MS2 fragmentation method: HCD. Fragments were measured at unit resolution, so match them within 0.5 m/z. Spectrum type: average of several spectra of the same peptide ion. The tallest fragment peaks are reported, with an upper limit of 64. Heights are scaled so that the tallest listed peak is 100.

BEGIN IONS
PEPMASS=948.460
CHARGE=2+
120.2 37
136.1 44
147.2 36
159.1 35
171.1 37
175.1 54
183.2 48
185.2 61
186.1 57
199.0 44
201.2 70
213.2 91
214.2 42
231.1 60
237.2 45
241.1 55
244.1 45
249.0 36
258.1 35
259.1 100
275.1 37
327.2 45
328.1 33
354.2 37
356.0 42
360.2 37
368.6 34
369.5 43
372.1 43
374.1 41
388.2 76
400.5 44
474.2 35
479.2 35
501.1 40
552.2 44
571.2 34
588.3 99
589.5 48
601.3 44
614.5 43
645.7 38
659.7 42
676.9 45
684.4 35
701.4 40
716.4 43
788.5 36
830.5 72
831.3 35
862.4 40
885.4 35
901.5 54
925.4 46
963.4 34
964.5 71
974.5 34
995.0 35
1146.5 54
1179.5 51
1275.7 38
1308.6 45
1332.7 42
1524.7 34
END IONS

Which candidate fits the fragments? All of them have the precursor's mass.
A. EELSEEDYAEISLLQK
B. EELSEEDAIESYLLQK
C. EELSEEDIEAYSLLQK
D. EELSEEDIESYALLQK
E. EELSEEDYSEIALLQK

The answer is EELSEEDYAEISLLQK, option A. The counts of b and y ions that match are 14 for A, 10 for B, 10 for C, 10 for D and 12 for E.

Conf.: confident, 99%
Ion assignments: 259.1 = b2, 588.3 = b5 or y5, 388.2 = y3, 830.5 = y7, 231.1 = a2, 241.1 = b2-H2O, 901.5 = y8, 1179.5 = y10, 1308.6 = y11, 136.1 = Y immonium, 372.1 = b3, 701.4 = y6, 275.1 = y2, 354.2 = b3-H2O, 147.2 = y1, 831.3 = y7 M+1, 1524.7 = y13